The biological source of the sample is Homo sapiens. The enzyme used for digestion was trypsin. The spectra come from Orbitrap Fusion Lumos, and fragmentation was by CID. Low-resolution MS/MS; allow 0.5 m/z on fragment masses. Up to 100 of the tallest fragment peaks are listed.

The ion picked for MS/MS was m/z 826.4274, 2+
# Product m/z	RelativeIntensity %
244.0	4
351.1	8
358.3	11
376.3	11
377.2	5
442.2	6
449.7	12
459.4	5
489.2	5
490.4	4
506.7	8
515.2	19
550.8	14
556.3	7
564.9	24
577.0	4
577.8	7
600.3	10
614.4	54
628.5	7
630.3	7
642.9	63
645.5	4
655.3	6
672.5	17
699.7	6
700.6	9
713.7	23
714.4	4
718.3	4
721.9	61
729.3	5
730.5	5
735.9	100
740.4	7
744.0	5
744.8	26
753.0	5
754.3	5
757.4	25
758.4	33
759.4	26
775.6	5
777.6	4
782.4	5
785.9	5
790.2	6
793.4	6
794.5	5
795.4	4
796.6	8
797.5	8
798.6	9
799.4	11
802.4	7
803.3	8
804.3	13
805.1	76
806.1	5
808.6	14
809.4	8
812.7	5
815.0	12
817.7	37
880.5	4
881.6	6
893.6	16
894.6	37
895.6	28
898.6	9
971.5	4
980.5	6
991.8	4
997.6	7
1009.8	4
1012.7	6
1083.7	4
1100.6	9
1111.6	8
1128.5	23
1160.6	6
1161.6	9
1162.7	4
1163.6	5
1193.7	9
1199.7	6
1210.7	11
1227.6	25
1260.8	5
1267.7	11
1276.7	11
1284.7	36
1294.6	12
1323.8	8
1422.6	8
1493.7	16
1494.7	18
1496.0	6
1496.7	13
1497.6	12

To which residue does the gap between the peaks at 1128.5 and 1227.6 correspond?
Subtraction gives 99.1, which matches the residue mass of valine (V) (99.1).

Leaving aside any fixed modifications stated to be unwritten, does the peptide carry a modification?
Yes. The peptide carries the following: a TMT 6/10/11-plex tag on the N-terminus.

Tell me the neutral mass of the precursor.
1650.840 Da, where the mass equals 2 times (m/z − 1.00728).

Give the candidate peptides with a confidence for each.
  (+229.16)-QTGRPEMVVGWY | confident

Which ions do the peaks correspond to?
| m/z | ion |
|---|---|
| 754.3 | y6 |
| 980.5 | y8 +PE |
| 1193.7 | y10 +GR |
| 1294.6 | y11 +T |
| 358.3 | b1 +(+229.16)-Q |
| 459.4 | b2 +T |
| 672.5 | b4 +GR |
| 898.6 | b6 +PE |
| 1128.5 | b8 +MV |
| 564.9 | b8^2 |
| 1227.6 | b9 +V |
| 614.4 | b9^2 |
| 1284.7 | b10 +G |
| 642.9 | b10^2 |
| 735.9 | b11^2 +W |
| 442.2 | b2-NH3 |
| 655.3 | b4-NH3 |
| 880.5 | b6-H2O |
| 881.6 | b6-NH3 |
| 1012.7 | b7-NH3 |
| 1111.6 | b8-NH3 |
| 1210.7 | b9-NH3 |
| 1267.7 | b10-NH3 |
| 1199.7 | a9 |
| 817.7 | precursor-H2O^2 |

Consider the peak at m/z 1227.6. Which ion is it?
The ion b9 gives the peak at m/z 1227.6; it corresponds to the first 9 residues (QTGRPEMVV), charge 1+.

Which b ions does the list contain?
b1, b2, b4, b6, b8, b9, b10 and b11.

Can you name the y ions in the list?
y6, y8, y10 and y11.